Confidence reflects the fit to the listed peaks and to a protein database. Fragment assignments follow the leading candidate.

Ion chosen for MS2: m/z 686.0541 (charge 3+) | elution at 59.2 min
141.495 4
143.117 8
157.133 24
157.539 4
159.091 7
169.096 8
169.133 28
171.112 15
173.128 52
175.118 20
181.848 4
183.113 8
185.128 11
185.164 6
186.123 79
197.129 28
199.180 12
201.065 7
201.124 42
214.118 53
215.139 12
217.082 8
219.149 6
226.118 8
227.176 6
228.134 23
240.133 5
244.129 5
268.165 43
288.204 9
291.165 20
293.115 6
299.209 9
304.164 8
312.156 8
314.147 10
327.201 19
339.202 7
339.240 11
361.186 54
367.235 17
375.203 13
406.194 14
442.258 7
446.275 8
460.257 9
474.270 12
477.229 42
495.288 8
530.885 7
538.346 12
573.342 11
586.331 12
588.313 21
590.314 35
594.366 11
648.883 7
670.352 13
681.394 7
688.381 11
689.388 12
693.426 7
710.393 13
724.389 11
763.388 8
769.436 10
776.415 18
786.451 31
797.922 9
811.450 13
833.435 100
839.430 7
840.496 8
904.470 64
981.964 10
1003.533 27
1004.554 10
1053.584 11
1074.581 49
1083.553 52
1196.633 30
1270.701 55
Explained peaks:
m/z 291.165: y3 +GSK
m/z 406.194: y4 +D
m/z 477.229: y5 +A
m/z 590.314: y6 +I
m/z 689.388: y7 +V
m/z 776.415: y8 +S
m/z 833.435: y9 +G
m/z 904.470: y10 +A
m/z 1003.533: y11 +V
m/z 1074.581: y12 +A
m/z 1270.701: y14 +PV
m/z 214.118: b2 +NV
m/z 361.186: b3 +F
m/z 460.257: b4 +V
m/z 588.313: b6 +GA
m/z 786.451: b8 +VV
m/z 670.352: b7-NH3
m/z 186.123: a2
m/z 143.117: internal AV-CO
m/z 157.133: internal IA-CO
m/z 169.133: internal VP-CO
m/z 171.112: internal AV
m/z 185.128: internal IA
m/z 197.129: internal VP
m/z 226.118: internal GSV-H2O
m/z 228.134: internal VGA
m/z 244.129: internal GSV
m/z 268.165: internal PVA
m/z 304.164: internal FVG
m/z 327.201: internal VGAV
m/z 367.235: internal AVVP
m/z 375.203: internal FVGA
m/z 495.288: internal PVAVAG
First choice: NVFVGAVVPVAVAGSVIADGSK (99%)
PTMs: none | Theoretical neutral mass: 2055.1364 Da | Mass error: +2.0 ppm | Intensity explained: 62% | Species: Pseudoramibacter alactolyticus | Observed mass: 2055.140 Da | Order not shown by the fragments: N1-V2, G5-A6, P9-V10, G20-K22

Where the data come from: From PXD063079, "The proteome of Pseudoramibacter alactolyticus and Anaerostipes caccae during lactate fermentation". Species listed for the study: Anaerostipes caccae and Pseudoramibacter alactolyticus. Experimental condition: material: cells; time: mid-exponential phase. Digestion enzyme: trypsin. Acquisition: HCD on Q Exactive.